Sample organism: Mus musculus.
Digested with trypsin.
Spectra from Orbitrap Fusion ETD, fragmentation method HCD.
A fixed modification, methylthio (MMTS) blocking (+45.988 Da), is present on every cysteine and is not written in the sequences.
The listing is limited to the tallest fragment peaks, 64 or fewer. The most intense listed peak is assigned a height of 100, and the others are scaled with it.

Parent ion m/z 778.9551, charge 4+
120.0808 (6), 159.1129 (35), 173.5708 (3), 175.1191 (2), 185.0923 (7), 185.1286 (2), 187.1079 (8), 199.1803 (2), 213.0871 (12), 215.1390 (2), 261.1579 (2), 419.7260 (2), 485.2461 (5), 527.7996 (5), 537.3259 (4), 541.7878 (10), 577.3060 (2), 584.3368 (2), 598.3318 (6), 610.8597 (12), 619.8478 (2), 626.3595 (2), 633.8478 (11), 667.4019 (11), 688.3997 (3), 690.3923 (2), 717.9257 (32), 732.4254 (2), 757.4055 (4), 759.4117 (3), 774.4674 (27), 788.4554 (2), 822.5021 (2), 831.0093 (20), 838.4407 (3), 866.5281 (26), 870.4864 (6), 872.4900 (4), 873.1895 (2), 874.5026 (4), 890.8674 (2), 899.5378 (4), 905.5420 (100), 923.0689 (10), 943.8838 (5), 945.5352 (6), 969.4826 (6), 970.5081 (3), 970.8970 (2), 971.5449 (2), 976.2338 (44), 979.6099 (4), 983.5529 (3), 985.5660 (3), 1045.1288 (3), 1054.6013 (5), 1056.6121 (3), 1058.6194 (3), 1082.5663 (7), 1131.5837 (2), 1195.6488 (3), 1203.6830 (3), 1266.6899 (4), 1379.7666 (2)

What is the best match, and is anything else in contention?
SVPDPSTRALMLLALLTLFALLSRLTGSR
Match confidence: almost certain
Other candidates: none in contention

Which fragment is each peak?
905.54: y_25(3+) | 976.23: y_27(3+) | 159.11: a_2 | 717.93: y_13(2+) | 774.47: y_14(2+) | 866.53: y_16(2+) | 831.01: y_15(2+) | 610.86: y_11(2+) | 213.09: int(PD) | 667.40: y_12(2+) | 923.07: y_17(2+) | 187.11: b_2 | 185.09: int(PS) | 120.08: imm. F | 943.88: y_26(3+) | 979.61: y_18(2+) | 537.33: y_10(2+) | 872.49: y_8-NH3 | 1045.13: y_19(2+) | 1056.61: y_10-NH3 | 759.41: y_7-NH3 | 1203.68: y_11-NH3 | 175.12: y_1 | 185.13: int(AL) | 626.36: int(PSTRAL) | 732.43: y_27(4+) | 215.14: int(LT) | 261.16: int(LF) | 873.19: y_24(3+) | 822.50: y_15-NH3(2+)